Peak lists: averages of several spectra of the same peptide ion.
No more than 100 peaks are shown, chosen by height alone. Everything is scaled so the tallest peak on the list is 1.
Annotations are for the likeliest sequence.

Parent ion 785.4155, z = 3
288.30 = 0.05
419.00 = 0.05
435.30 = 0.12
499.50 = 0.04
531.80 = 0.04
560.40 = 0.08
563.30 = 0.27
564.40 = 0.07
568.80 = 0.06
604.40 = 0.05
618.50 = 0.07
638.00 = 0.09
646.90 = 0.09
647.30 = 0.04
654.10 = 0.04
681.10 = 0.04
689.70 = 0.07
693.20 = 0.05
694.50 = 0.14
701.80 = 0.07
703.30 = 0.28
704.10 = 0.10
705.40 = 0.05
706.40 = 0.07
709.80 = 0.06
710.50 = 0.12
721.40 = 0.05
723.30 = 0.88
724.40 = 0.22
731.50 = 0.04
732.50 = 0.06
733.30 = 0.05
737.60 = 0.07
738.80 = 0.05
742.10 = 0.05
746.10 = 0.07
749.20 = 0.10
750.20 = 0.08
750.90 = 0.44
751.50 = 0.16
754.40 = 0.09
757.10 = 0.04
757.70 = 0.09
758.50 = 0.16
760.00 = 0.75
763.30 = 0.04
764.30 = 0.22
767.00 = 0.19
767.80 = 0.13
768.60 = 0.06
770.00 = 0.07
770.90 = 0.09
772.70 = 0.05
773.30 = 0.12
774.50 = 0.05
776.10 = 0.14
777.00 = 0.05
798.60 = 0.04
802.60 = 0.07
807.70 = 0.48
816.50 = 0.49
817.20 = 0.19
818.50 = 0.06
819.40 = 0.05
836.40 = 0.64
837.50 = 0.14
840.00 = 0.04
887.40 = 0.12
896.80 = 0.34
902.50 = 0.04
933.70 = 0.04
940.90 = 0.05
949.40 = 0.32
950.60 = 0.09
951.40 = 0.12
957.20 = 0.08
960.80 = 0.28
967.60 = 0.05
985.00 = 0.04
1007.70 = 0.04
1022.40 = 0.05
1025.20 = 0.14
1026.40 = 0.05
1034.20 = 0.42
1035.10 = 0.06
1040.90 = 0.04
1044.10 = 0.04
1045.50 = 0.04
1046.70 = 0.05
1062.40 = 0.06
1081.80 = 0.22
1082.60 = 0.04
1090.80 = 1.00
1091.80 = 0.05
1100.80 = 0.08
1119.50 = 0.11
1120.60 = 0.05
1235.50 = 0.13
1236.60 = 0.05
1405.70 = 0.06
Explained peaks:
288.30: y2
435.30: y3
563.30: y4
564.40: y4 13C
568.80: b13^2+
638.00: b15-18^2+
646.90: b15^2+
694.50: b16-18^2+ or y20^3+
703.30: b16^2+
723.30: y5
724.40: y5 13C
750.90: b17-18^2+
760.00: b17^2+
773.30: y15^2+
807.70: b18-18^2+
816.50: b18^2+
836.40: y6
837.50: y6 13C
887.40: b19-18^2+
896.80: b19^2+
949.40: y7
950.60: y7 13C
951.40: b10
960.80: b20^2+
1025.20: b21-18^2+
1034.20: b21^2+
1045.50: y8-17
1090.80: b22^2+
1119.50: y9
1120.60: y9 13C
1235.50: b14
1236.60: b14 13C
1405.70: b16
Sequences that fit:
#1 TGDTVVVHAAAGGVGLLLC(cam)QM(ox)LR (0.98)
Modifications: carbamidomethylation on C19 and oxidation on M21
Theoretical neutral mass: 2353.2246 Da
Cleavages seen: 12 of 22
Species: Schizosaccharomyces pombe

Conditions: The sample was sourced from Schizosaccharomyces pombe. The technique used to fragment the peptides was CID. MS2 resolution: low (0.5 m/z tolerance).